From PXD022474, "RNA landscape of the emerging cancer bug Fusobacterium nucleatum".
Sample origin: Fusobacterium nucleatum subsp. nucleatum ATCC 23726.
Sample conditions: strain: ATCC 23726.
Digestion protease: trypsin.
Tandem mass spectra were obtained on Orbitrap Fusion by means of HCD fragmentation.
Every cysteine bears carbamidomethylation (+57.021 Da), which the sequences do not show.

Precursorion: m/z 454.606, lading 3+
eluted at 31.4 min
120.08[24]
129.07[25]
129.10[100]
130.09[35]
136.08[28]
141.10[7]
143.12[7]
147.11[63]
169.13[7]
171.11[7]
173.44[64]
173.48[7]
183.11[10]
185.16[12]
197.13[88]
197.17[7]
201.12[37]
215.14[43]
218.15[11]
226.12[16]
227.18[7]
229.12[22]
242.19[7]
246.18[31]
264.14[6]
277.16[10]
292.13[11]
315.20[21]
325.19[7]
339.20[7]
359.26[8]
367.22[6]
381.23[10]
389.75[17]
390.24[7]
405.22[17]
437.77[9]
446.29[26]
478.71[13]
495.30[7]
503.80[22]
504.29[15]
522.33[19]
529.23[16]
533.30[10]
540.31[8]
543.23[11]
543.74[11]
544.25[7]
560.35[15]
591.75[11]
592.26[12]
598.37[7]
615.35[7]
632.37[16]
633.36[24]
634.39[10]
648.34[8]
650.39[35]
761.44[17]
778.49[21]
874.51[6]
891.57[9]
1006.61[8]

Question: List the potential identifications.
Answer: {"EILDLKQYLVK": "very high, 99%"}

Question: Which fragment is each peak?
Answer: 129.10 is y1-H2O, 130.09 is y1-NH3, 136.08 is imm Y, 147.11 is y1, 215.14 is a2, 246.18 is y2, 359.26 is y3, 381.23 is y6-NH3++, 389.75 is y6++, 405.22 is int(QYL), 437.77 is y7-NH3++, 446.29 is y7++, 503.80 is y8++, 522.33 is y4, 560.35 is y9++, 633.36 is y5-NH3, 650.39 is y5, 778.49 is y6, 891.57 is y7, 1006.61 is y8

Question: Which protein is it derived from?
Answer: Pyruvate synthase (HMPREF3221_01641, A0A133NR24), residues 490 to 500; it is shared, with other genes numbering 1.

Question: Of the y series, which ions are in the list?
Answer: y1, y2, y3, y4, y5, y6, y7, y8 and y9.

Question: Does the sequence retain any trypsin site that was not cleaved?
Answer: The number of missed sites is 1: after K6.